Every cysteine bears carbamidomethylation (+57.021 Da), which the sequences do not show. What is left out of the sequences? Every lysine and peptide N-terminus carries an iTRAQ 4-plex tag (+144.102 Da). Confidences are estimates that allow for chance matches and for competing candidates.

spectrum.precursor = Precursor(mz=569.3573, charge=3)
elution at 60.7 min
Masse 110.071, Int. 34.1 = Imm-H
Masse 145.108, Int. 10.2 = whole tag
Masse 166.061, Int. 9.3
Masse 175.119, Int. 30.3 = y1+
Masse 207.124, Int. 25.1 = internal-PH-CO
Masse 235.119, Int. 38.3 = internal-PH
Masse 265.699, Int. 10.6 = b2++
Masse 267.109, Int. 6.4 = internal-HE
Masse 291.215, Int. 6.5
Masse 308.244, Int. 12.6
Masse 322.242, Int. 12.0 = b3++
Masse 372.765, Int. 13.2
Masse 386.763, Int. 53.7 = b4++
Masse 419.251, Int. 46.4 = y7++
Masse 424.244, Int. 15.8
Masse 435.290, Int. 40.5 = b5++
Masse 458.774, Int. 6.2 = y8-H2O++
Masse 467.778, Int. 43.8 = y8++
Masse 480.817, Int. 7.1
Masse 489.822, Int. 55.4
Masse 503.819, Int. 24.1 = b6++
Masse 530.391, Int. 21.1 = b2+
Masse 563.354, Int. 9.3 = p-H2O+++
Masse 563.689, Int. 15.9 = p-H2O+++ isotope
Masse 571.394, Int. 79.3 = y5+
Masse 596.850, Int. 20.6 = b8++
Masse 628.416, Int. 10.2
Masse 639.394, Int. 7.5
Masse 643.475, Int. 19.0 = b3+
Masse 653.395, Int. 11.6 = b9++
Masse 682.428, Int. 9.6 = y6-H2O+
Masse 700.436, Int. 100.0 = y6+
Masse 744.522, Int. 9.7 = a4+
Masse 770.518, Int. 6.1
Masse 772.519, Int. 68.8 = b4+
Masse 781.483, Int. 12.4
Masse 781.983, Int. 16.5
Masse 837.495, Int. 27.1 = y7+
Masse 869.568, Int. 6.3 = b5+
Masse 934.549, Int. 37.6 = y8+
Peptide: LKLEPHEGLLLR (confident)
Mods: only the fixed ones
Formula: C73[13C]6H136N20[15N]2O19
Theoretical neutral mass: 1705.0494 Da
Precursor mass error: +0.4 ppm
Intensity explained: 83%
Source protein: Amino acid transporter heavy chain SLC3A2 (SLC3A2, P08195)
Protein's organism: Homo sapiens

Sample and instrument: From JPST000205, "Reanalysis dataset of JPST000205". The sample was taken from Homo sapiens. The proteins had been digested by trypsin. Instrument | LTQ Orbitrap Velos.